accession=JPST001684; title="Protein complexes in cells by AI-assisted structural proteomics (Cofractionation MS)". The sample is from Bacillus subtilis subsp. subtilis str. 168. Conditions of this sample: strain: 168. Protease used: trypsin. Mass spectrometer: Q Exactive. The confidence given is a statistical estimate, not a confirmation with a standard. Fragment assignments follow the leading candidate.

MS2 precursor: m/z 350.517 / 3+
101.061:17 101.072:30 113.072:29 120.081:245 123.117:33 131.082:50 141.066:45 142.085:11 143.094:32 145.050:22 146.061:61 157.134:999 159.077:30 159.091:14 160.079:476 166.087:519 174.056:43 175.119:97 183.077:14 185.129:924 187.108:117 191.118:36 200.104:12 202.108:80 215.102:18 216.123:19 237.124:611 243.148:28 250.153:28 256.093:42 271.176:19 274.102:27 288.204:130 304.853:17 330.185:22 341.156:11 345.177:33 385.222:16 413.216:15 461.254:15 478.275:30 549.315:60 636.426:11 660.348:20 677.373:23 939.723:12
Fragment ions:
m/z 237.124: y4 2+
m/z 120.081: imm(F)
m/z 175.119: y1
Peptide: TTIGFGSPNR
Estimated probability: 60%
Also possible: something unlisted 40%
Precursor neutral mass: 1048.529 Da